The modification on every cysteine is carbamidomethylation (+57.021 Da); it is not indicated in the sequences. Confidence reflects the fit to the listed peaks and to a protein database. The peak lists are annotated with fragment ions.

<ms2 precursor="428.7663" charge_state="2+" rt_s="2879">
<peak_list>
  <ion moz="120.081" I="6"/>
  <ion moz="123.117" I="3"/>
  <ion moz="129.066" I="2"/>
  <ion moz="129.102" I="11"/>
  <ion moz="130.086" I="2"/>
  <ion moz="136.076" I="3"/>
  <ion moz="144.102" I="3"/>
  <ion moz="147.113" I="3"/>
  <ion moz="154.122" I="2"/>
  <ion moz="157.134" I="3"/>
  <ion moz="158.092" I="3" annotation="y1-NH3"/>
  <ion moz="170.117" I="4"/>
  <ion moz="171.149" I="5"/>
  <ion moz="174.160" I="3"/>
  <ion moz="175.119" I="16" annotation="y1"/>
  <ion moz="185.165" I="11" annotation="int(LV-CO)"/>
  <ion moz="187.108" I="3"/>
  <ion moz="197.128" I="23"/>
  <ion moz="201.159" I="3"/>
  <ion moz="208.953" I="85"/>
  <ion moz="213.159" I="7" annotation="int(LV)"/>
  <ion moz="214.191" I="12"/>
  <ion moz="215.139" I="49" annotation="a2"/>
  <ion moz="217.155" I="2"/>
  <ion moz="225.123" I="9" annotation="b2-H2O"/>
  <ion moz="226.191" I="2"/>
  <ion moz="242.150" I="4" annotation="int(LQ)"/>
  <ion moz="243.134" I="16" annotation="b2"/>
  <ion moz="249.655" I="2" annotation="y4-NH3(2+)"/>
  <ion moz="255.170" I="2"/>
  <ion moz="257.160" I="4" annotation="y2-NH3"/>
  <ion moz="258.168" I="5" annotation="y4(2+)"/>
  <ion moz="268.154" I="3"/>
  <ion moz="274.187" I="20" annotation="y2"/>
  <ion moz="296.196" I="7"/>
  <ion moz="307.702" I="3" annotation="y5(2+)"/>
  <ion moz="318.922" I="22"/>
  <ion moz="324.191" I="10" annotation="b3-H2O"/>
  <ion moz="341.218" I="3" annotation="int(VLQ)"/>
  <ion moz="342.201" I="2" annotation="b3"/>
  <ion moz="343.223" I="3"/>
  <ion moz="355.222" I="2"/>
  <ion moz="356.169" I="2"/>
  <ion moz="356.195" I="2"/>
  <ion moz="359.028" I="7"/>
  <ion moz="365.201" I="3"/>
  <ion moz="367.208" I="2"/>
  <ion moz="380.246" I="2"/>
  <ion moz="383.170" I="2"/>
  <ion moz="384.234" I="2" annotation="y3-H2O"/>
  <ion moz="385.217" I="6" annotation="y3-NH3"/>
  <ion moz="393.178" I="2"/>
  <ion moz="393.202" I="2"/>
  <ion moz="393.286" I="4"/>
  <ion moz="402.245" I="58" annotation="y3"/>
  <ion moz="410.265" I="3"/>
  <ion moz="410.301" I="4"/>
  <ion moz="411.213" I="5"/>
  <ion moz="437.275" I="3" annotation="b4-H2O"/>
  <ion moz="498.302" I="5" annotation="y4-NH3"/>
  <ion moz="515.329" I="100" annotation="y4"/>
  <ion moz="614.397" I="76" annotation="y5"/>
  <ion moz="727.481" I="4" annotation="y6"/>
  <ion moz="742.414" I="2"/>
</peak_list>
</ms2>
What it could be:
1. ELVLQVR, probability 0.99
Modifications: none
Chemical formula: C38H69N11O11
Mass error: +0.3 ppm
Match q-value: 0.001
Protein match: Acetyl-coenzyme A synthetase 2 (ACS2, Q8NJN3)
Position in protein: 597-603
Measured neutral mass: 855.518 Da
Order taken from the database: none

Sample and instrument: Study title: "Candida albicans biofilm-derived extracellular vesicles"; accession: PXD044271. The biological material was derived from Candida albicans. Sample conditions: strain: SC5314; material: biofilm-derived extracellular vesicles; medium: RPMI 1640 with HEPES; time: 48 h biofilm growth. The digestion used trypsin. Mass spectrometer: Q Exactive HF.